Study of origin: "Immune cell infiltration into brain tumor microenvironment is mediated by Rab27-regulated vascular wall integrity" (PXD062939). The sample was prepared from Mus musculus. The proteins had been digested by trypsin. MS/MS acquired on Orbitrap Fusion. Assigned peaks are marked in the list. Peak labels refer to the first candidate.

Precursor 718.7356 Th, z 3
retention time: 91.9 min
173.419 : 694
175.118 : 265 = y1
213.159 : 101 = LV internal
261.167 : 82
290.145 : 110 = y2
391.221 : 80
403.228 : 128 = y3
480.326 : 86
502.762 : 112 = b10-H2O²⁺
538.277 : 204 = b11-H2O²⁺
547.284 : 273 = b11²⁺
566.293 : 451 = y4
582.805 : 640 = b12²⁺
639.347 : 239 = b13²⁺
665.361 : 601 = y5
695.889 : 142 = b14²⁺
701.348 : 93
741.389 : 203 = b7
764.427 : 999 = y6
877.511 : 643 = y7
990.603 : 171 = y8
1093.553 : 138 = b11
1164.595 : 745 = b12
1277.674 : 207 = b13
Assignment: GITSRPEPPSAAILVVYLDR (confidence 99%)
Modified residues: none
Matched intensity: 86%
Backbone bonds with an ion: 10 of 19
Taxon: Mus musculus
Observed mass: 2153.185 Da
Order taken from the database: G1-E7, P8-A11